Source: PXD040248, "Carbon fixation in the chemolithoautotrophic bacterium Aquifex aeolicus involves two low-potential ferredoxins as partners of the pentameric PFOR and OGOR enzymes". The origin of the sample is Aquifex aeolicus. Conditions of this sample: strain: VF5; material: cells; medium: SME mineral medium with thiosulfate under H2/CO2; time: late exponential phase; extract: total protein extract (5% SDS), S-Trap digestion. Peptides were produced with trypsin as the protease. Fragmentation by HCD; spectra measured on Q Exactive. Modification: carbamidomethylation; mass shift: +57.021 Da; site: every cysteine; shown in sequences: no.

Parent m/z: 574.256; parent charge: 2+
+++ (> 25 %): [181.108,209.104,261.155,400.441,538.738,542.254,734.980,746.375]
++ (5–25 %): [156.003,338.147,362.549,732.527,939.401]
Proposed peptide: AHEM(ox)SSIDNK - 0.90
Calculated monoisotopic mass: 1146.4975 Da
Share of listed intensity explained: 65%
Cleavages seen: 4 of 9
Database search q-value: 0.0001
Protein's organism: Aquifex aeolicus
Observed mass: 1146.497 Da
Annotation: y2+ at 261.155, y8+ at 939.401, y9++ at 538.738, b2+ at 209.104, b3+ at 338.147, a2+ at 181.108, precursor-CH4SO++ at 542.254